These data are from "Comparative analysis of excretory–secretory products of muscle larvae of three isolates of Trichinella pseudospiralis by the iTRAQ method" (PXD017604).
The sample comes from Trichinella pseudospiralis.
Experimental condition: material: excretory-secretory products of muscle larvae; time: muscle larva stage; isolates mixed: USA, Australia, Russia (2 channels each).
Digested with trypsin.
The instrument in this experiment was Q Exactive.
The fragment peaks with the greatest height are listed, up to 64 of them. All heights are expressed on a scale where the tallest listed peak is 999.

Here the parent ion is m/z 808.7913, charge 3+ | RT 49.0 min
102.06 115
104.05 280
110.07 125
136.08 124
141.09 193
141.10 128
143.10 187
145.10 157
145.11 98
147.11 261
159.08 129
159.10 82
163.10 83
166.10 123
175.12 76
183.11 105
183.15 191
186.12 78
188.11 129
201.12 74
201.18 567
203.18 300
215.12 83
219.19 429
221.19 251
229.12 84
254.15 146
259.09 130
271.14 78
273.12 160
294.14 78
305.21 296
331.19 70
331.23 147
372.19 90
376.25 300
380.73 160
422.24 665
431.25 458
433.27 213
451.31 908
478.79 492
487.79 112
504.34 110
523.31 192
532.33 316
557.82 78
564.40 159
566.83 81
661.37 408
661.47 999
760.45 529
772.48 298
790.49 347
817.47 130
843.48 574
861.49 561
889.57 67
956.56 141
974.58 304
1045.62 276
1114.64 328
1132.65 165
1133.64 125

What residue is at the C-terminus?
Residue: lysine (K).

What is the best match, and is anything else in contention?
* (+304.21)-AGVEVTLASMTGNVEPIK(+304.21) (secure)

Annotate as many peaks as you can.
102.06 -> imm(E); 104.05 -> imm(M); 159.08 -> int AS; 183.11 -> int VT-H2O; 201.12 -> int VT; 229.12 -> int VE; 271.14 -> int GNV; 273.12 -> int TGN; 331.23 -> y3²⁺; 372.19 -> int TGNV; 376.25 -> b1; 433.27 -> b2; 451.31 -> y1; 504.34 -> a3; 532.33 -> b3; 564.40 -> y2; 760.45 -> b5; 772.48 -> y4-H2O; 790.49 -> y4; 843.48 -> b6-H2O; 861.49 -> b6; 889.57 -> y5; 956.56 -> b7-H2O; 974.58 -> b7; 1045.62 -> b8; 1114.64 -> b9-H2O; 1132.65 -> b9

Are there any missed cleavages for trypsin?
Missed sites: 0.

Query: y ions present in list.
y1, y2, y3, y4 and y5.

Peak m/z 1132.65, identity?
Ion: b9. m/z: 1132.65. Corresponds to the first 9 residues (AGVEVTLAS), charge 1+.

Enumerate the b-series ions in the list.
b1, b2, b3, b5, b6, b7, b8 and b9.